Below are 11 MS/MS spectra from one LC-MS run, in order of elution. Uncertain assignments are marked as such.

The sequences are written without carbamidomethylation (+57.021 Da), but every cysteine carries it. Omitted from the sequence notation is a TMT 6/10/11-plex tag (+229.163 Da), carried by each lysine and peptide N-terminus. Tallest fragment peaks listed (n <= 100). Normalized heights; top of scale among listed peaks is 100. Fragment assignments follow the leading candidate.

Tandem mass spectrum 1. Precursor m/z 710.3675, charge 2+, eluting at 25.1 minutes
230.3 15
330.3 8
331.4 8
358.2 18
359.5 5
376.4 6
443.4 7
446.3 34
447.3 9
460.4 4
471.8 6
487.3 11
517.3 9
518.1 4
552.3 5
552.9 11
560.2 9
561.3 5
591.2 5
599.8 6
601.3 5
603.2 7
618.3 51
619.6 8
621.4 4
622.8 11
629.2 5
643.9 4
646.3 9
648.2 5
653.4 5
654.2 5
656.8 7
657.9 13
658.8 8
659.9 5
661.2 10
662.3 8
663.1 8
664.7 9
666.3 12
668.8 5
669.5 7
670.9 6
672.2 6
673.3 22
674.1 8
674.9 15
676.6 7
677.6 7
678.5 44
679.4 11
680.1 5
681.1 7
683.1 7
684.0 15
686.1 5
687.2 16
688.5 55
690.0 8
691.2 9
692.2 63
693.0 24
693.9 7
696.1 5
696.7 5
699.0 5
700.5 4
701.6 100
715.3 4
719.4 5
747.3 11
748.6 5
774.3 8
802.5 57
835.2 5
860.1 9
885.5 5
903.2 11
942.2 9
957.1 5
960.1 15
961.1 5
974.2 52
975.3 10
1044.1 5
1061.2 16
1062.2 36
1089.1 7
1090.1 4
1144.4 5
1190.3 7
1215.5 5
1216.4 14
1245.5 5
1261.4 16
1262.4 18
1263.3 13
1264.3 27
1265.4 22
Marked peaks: 460.4 y4 | 517.3 y5 +G | 618.3 y6 +T | 747.3 y7 +E | 974.2 y9 +NL | 446.3 b2 +TN(deam) | 560.2 b3 +N | 673.3 b4 +L | 802.5 b5 +E | 903.2 b6 +T | 1245.5 b10 | 601.3 y6-NH3 | 885.5 b6-H2O | 701.6 precursor-H2O++ | 447.3 b2 M+1 | 518.1 y5 M+1 | 975.3 y9 M+1
Likeliest peptide: TN(deam)NLETGPSTR (confidence 98%)

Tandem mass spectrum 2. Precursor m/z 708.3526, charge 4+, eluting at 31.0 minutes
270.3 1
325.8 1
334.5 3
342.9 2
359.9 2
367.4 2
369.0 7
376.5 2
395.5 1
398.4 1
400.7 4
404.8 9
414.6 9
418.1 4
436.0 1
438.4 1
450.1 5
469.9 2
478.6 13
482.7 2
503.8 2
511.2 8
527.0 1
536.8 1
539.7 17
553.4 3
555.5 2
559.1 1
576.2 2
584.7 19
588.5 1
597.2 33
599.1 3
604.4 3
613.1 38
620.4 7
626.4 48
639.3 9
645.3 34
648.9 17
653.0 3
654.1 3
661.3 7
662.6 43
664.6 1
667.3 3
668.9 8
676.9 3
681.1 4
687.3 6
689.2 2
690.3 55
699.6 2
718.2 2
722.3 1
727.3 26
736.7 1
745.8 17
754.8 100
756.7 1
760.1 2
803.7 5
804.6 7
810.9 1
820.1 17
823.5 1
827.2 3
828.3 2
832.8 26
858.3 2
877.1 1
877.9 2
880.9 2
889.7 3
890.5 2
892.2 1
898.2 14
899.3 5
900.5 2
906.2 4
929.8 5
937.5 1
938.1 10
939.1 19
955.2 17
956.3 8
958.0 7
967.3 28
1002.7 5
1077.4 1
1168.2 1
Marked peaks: 539.7 y6++ | 803.7 y11++ | 889.7 y13++ +DG | 938.1 y14++ +P | 553.4 b3 +HAD | 414.6 b5++ +N(deam)C | 478.6 b7++ +AG | 584.7 b9++ +PD | 613.1 b10++ +G | 727.3 b12++ +VE | 820.1 b14++ +GE | 662.6 b11++ or y16-H2O+++
Likeliest peptide: HADN(deam)CAGPDGVEGENGGETKK (confidence 65%); else HADNCAGPDGVEGEN(deam)GGETKK (confidence 15%); else anything else (confidence 20%)
Positional isomers that this scan does not fully resolve.

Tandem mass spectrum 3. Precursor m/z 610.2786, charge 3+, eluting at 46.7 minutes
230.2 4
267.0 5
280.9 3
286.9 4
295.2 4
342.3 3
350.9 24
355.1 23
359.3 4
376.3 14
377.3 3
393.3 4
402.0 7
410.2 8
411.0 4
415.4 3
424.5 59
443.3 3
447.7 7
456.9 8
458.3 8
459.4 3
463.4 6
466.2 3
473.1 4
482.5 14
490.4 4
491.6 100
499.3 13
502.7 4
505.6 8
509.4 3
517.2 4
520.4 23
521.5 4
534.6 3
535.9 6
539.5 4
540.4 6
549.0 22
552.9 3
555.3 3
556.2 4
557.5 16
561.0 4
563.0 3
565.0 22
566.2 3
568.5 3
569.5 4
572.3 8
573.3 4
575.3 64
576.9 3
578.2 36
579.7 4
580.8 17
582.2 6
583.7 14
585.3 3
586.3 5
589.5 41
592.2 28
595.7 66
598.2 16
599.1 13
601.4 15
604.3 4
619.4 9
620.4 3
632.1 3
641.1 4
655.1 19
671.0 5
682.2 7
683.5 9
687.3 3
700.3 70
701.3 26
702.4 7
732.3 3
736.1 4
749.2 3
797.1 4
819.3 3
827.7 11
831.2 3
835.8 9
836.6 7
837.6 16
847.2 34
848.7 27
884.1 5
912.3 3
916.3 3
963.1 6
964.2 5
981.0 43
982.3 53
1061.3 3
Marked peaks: 797.1 y6 | 884.1 y7 +S | 981.0 y8 +P | 491.6 y8++ | 458.3 b2 +EV | 572.3 b3 +N | 700.3 b4 +Q | 847.2 b5 +F | 827.7 b12++ | 565.0 y9++ or b8-H2O++ | 459.4 b2 M+1 | 573.3 b3 M+1 | 701.3 b4 M+1
Likeliest peptide: EVNQFPSDSECMR picked at isotope +1 (confidence 95%)

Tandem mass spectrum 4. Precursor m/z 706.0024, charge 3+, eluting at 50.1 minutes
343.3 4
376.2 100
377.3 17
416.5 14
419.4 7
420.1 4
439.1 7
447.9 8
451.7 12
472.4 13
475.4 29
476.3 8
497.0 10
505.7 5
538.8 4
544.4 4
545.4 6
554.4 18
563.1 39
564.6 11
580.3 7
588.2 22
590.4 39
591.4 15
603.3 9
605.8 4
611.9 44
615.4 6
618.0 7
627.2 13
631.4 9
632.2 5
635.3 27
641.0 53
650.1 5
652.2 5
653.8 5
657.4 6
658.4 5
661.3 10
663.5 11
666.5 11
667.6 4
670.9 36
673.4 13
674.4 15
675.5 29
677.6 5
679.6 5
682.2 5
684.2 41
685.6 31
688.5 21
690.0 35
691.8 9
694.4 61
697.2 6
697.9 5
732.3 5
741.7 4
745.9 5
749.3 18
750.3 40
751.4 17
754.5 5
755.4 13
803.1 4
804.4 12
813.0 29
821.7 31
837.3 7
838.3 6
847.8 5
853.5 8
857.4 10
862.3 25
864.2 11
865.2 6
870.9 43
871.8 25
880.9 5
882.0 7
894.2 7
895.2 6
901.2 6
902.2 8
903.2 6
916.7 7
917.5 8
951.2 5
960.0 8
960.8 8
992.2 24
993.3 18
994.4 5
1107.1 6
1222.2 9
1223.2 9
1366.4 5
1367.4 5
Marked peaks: 376.2 y1 +K | 475.4 y2 +V | 590.4 y3 +D | 750.3 y4 +C | 563.1 y8++ | 627.2 y9++ +Q | 343.3 b1 +I | 472.4 b2 +E | 635.3 b3 +Y | 749.3 b4 +N | 554.4 b7++ +DQN(deam) | 611.9 b8++ +D | 821.7 b12++ | 870.9 b13++ +V | 631.4 b9-H2O++ | 684.2 y10++ or b10++ | 377.3 y1 M+1 | 476.3 y2 M+1 | 591.4 y3 M+1 | 751.4 y4 M+1
Likeliest peptide: IEYNDQN(deam)DGSCDVK (confidence 65%); else IEYNDQ(deam)NDGSCDVK (confidence 25%)
Positional isomers that this scan does not fully resolve.

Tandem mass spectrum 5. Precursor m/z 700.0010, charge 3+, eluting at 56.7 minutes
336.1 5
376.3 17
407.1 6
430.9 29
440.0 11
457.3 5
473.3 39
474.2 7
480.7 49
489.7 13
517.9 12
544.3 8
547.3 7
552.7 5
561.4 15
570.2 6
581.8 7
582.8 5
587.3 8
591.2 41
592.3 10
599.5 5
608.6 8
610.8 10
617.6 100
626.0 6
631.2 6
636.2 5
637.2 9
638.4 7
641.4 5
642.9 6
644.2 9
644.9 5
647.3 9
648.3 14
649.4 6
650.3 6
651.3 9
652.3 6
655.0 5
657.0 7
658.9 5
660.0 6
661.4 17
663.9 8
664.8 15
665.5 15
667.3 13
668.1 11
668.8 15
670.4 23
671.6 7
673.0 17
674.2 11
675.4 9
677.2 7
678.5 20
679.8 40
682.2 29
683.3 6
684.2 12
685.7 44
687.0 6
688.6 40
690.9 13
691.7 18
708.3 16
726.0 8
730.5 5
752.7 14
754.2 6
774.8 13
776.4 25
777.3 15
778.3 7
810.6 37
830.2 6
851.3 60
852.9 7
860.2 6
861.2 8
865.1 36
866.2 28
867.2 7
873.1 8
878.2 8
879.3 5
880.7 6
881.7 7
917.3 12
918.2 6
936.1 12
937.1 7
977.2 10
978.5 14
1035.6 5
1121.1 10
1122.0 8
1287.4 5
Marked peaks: 865.1 y7 | 936.1 y8 +A | 561.4 y10++ +GQ | 610.8 y11++ +V | 661.4 y12++ +T | 517.9 b8++ | 581.8 b9++ +Q | 617.6 b10++ +A | 688.6 b11-H2O++ | 937.1 y8 M+1
Likeliest peptide: SPYTVTVGQACN(deam)PSACR (confidence 50%); else SPYTVTVGQACNPSACR(cit) (confidence 35%); else anything else (confidence 15%)
Positional isomers that this scan does not fully resolve.

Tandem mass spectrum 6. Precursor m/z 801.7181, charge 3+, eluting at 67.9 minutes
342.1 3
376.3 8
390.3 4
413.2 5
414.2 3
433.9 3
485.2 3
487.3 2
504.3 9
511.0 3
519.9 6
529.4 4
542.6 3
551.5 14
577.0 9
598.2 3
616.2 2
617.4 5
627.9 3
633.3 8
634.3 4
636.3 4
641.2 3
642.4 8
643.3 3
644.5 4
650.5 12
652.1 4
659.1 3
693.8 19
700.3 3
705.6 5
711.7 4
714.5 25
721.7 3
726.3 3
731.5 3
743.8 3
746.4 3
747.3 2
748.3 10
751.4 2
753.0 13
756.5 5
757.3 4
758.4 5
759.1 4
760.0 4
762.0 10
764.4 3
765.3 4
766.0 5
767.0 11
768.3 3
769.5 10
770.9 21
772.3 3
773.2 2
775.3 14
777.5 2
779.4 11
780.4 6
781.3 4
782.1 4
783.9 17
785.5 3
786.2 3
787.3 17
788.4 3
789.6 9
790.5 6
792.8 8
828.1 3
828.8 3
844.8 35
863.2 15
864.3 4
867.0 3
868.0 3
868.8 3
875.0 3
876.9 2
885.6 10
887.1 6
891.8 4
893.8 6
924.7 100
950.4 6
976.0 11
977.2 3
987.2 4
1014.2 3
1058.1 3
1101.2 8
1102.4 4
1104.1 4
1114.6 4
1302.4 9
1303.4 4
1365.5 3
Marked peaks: 633.3 y5 | 748.3 y6 +D | 1365.5 y11 | 769.5 y13++ +GD | 642.4 b4 | 779.4 b5 +H | 577.0 b9++ | 650.5 b10++ +F | 714.5 b11++ +Q | 770.9 b12++ +L | 885.6 b14++ +N(deam)D | 762.0 b12-H2O++ | 634.3 y5 M+1 | 643.3 b4 M+1 | 780.4 b5 M+1
Likeliest peptide: ANNLHSGDNFQLN(deam)DSEIER (confidence 95%)

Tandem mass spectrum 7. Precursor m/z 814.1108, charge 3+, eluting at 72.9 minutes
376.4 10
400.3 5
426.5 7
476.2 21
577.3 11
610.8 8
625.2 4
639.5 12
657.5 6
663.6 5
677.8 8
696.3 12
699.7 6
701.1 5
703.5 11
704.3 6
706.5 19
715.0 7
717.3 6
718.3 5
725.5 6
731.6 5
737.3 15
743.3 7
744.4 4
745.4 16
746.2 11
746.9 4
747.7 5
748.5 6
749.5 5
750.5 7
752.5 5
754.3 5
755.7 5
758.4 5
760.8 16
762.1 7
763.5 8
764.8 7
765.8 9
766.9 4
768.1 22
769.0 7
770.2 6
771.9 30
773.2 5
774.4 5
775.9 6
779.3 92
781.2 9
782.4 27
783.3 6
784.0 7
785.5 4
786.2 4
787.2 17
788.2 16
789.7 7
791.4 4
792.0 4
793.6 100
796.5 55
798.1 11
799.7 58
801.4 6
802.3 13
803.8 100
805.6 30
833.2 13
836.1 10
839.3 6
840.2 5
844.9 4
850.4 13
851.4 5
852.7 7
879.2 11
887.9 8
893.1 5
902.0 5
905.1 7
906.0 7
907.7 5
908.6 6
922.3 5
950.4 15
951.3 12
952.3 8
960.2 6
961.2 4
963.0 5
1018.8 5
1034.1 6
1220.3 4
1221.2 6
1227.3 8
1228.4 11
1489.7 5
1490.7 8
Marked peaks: -
Likeliest peptide: no reliable match

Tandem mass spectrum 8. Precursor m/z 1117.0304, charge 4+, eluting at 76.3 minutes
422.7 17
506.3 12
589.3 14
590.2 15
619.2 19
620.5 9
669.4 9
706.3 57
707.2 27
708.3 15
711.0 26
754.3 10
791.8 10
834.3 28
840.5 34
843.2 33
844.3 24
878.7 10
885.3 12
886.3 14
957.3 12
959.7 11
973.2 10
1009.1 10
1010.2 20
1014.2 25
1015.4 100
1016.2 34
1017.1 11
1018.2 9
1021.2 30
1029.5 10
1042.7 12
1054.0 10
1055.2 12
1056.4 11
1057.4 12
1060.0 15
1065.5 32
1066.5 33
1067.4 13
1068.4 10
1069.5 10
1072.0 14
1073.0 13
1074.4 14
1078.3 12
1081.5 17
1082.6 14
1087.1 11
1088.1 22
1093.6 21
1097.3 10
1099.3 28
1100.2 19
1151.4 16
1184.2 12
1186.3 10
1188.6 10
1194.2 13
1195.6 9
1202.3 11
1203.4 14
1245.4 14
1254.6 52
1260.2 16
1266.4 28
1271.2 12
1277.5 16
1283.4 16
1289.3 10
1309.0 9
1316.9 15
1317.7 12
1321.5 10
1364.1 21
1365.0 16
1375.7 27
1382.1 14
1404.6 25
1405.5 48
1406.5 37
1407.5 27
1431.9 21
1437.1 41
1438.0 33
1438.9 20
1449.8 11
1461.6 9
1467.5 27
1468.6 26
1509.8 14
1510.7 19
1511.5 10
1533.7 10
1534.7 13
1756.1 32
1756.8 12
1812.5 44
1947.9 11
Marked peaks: 619.2 y3 +NEK | 706.3 y4 +S | 843.2 y5 +H | 1186.3 y8 +TEL | 1065.5 y15++ | 1316.9 y19++ | 885.3 b5 | 1014.2 b6 +E | 1202.3 b8 +TS | 1289.3 b9 +S | 1404.6 b10 +D | 1097.3 b7-H2O | 707.2 y4 M+1
Likeliest peptide: IYYSEETSSDQGNEDEEEPKEVSSSTELHSNEK picked at isotope +1 (confidence 85%); else anything else (confidence 15%)

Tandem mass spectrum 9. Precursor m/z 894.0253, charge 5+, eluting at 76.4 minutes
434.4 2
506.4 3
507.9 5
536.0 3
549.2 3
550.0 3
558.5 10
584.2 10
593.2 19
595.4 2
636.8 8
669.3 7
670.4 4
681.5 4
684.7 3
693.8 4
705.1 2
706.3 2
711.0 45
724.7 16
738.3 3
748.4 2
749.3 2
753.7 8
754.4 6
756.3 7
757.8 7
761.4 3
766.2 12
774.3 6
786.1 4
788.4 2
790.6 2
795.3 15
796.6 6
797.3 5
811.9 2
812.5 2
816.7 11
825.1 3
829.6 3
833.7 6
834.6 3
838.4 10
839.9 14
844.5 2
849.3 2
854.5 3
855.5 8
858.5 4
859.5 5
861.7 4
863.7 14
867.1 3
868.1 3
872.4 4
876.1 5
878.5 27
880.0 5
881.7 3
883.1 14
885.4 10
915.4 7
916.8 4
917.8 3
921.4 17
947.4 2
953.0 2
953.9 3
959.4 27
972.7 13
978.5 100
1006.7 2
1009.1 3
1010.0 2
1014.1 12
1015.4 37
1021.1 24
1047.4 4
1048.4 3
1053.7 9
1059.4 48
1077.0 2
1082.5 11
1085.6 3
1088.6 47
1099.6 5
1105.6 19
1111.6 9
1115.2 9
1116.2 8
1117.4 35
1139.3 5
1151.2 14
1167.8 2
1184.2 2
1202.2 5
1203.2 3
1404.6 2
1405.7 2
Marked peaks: 706.3 y4 | 1085.6 y7 +ELH | 838.4 y13++ | 839.9 y18+++ | 878.5 y19+++ +D | 921.4 y20+++ +E | 959.4 y21+++ +N | 978.5 y22+++ +G | 1021.1 y23+++ +Q | 1059.4 y24+++ +D | 1088.6 y25+++ +S | 1117.4 y26+++ +S | 1151.2 y27+++ +T | 506.4 b2 +IY | 669.3 b3 +Y | 756.3 b4 +S | 885.4 b5 +E | 558.5 b7++ +ET | 1404.6 b10 +SSD | 795.3 b12++ +QG | 670.4 b3 M+1 | 1405.7 b10 M+1
Likeliest peptide: IYYSEETSSDQGNEDEEEPKEVSSSTELHSNEK picked at isotope +2 (confidence 95%)

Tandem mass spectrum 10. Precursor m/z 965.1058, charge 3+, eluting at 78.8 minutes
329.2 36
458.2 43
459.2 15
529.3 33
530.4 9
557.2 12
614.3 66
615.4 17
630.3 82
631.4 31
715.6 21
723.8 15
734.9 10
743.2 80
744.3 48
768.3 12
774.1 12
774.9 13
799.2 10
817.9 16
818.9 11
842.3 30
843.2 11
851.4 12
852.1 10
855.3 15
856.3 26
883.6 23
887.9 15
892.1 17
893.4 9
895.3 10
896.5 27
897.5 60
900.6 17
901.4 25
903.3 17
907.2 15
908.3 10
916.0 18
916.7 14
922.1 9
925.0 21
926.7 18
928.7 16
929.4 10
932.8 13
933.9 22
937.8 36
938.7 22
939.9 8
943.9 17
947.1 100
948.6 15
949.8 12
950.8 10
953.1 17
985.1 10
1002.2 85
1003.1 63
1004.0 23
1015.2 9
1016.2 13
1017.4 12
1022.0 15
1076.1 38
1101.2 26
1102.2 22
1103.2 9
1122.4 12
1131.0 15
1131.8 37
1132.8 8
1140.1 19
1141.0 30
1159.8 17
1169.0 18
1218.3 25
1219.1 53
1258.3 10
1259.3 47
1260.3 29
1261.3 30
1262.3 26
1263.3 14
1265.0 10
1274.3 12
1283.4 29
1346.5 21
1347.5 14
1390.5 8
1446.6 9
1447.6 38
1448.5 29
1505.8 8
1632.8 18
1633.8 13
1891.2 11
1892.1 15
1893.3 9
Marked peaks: 329.2 y3 +GPR | 458.2 y4 +E | 557.2 y5 +V | 614.3 y6 +G | 743.2 y7 +E | 842.3 y8 +V | 1002.2 y9 +C | 1261.3 y11 +CV | 1390.5 y12 +Q(deam) | 1447.6 y13 +G | 774.9 y14++ +T | 529.3 b3 +GIE | 630.3 b4 +T | 855.3 b6 +PQ | 1446.6 b11 | 1632.8 b13 +GQ(deam) | 1076.1 b17++ | 1169.0 b19++ +EG | 1283.4 b21++ +VE | 887.9 b14-H2O++ | 459.2 y4 M+1 | 530.4 b3 M+1 | 615.4 y6 M+1 | 631.4 b4 M+1 | 744.3 y7 M+1 | 843.2 y8 M+1 | 1003.1 y9 M+1 | 1262.3 y11 M+1 | 1448.5 y13 M+1 | 1633.8 b13 M+1
Likeliest peptide: GIETPQCDQSTGQ(deam)CVCVEGVEGPR (confidence 55%); else GIETPQCDQ(deam)STGQCVCVEGVEGPR (confidence 25%); else GIETPQ(deam)CDQSTGQCVCVEGVEGPR (confidence 15%)
Positional isomers that this scan does not fully resolve.

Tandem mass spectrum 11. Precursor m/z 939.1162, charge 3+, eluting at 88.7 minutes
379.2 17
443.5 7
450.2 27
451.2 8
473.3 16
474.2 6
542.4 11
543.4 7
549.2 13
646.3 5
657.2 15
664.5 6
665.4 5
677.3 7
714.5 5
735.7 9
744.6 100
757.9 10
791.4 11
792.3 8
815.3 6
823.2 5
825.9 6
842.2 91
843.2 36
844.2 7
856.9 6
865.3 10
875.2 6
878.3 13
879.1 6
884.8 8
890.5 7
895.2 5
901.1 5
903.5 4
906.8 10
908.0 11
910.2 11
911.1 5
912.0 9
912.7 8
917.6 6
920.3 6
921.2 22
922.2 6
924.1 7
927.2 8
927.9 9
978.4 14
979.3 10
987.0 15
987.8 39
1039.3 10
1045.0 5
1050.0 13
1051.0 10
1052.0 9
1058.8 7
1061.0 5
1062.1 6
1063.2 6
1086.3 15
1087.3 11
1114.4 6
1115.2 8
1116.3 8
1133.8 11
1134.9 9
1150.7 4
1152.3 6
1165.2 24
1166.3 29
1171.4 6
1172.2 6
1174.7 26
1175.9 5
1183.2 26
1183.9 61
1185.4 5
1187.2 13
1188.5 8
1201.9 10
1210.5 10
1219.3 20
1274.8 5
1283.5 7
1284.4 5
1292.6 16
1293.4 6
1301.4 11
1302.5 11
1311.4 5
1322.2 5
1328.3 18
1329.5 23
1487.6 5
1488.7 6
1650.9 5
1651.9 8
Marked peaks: 379.2 y3 +FGR | 450.2 y4 +A | 549.2 y5 +V | 677.3 y6 +Q | 791.4 y7 +N | 878.3 y8 +S | 1050.0 y10 +N(deam)G | 1165.2 y11 +D | 1328.3 y12 +Y | 664.5 y12++ | 757.9 y13++ +W | 865.3 y15++ +TN | 987.8 y17++ +PF | 657.2 b4 | 842.2 b6 +GQ | 1086.3 b8 +PF | 1301.4 b10 +TN | 1487.6 b11 +W | 744.6 b11++ | 1133.8 b18++ | 1183.9 b19++ +V | 1219.3 b20++ +A | 1292.6 b21++ +F | 978.4 y17-H2O++ | 921.2 b7-H2O | 1187.2 y21++ or b9 | 451.2 y4 M+1 | 843.2 b6 M+1 | 879.1 y8 M+1 | 1051.0 y10 M+1 | 1087.3 b8 M+1
Likeliest peptide: NVVDGQPFTNWYDN(deam)GSNQVAFGR (confidence 90%)

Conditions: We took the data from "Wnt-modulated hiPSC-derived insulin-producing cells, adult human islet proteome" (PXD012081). Species sampled: Homo sapiens. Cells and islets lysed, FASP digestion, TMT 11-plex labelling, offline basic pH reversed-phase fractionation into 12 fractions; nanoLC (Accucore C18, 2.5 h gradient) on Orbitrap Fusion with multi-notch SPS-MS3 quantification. Experimental condition: run type: fraction series; material: hiPSC-derived pancreatic endocrine cells and adult pancreatic islets (mixed in TMT pool); extract: basic pH reversed-phase peptide fraction. The digestion used trypsin. Mass spectrometer: Orbitrap Fusion. Fragmentation method: CID. Low-resolution MS/MS; allow 0.5 m/z on fragment masses.